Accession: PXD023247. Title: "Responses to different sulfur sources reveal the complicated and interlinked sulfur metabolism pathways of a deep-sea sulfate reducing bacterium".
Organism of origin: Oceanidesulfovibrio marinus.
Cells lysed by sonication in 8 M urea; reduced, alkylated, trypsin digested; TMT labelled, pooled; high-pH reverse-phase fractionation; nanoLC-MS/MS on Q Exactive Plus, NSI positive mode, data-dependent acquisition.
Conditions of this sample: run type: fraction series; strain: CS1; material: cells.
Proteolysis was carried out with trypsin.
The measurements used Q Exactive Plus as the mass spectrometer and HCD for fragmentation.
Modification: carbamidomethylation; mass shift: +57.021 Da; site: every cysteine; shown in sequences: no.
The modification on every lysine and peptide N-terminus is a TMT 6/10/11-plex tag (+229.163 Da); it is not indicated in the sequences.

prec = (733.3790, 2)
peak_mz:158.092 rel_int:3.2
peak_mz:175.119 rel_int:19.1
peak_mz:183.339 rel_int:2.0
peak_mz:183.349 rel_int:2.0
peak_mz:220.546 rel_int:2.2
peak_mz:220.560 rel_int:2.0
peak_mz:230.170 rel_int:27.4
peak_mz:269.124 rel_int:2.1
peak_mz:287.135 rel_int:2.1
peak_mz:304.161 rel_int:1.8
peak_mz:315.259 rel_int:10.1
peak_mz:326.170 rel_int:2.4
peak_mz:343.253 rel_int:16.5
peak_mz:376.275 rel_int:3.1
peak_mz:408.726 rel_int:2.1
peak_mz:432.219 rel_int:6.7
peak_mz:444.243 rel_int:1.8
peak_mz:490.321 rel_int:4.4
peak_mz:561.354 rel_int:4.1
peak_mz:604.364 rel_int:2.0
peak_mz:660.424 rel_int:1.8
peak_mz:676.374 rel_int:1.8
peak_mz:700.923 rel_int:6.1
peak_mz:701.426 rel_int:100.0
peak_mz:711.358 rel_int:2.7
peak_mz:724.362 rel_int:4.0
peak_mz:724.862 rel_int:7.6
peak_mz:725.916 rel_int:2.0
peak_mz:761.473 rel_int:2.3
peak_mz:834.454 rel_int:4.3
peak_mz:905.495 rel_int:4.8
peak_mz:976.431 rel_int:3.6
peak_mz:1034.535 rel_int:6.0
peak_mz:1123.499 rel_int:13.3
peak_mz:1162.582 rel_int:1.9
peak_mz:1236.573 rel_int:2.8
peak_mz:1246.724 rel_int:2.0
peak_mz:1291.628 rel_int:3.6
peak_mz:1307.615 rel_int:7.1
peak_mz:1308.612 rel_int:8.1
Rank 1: IFNETAEQER
Posterior probability: 99%
Competing matches: none close
Modified residues: only the fixed ones; Formula: C60[13C]4H101N16[15N]O22; Theoretical neutral mass: 1464.7412 Da; Error: +1.6 ppm; Explained intensity: 46%; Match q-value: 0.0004; Protein match: Rubrerythrin (DQK91_18450, A0A6P1ZBI9); Protein positions: 48-57; Peptide ends: one end was not made by the enzyme; Order taken from the database: E4-T5
Ion assignments: [(158.092, "y1-NH3"), (175.119, "y1"), (230.170, "tag ion"), (287.135, "y2-NH3"), (304.161, "y2"), (315.259, "a1"), (343.253, "b1"), (432.219, "y3"), (490.321, "b2"), (604.364, "b3"), (724.862, "parent-NH3++"), (834.454, "b5"), (905.495, "b6"), (976.431, "y8"), (1034.535, "b7"), (1123.499, "y9"), (1162.582, "b8"), (1291.628, "b9")]